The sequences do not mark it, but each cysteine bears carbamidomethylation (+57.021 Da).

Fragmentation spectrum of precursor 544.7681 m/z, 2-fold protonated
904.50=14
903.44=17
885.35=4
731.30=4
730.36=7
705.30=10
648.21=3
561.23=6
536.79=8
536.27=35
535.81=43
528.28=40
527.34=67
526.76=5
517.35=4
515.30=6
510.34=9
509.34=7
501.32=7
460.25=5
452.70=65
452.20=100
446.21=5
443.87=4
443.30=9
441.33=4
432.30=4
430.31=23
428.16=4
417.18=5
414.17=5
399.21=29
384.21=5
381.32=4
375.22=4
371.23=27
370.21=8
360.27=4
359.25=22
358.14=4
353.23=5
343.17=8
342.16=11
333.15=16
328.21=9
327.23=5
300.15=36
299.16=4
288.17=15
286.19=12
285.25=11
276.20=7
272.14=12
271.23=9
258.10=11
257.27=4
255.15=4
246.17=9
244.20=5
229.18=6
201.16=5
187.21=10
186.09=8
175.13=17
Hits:
1. ANPTGSTTPSR | firm
Mods: none
Formula: C43H73N15O18
Mass error: -3.8 ppm
Matched intensity: 36%
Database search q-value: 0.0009
From protein: Uncharacterized protein (AB1Y20_017562, A0AB34JPD4)
Neutral mass: 1087.522 Da
Order not shown by the fragments: P3-T4, P9-S10
Fragment annotation:
  175.13 y1
  186.09 b2
  244.20 y2-H2O
  255.15 a3
  272.14 y5-H2O(2+)
  342.16 y3-NH3
  353.23 y7(2+)
  359.25 y3
  360.27 y3 iso1
  384.21 b4
  441.33 b5
  443.30 y4-NH3 or y9-H2O(2+)
  452.20 y9(2+)
  460.25 y4
  509.34 y10(2+)
  510.34 b6-H2O
  535.81 prec-H2O(2+)
  561.23 y5
  705.30 y7
  730.36 b8
  731.30 b8 iso1
  903.44 y9

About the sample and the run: Sample species: Prymnesium parvum. Proteins were digested with trypsin. Instrument: Orbitrap Fusion (fragmentation by CID). Fragments were measured at unit resolution, so match them within 0.5 m/z.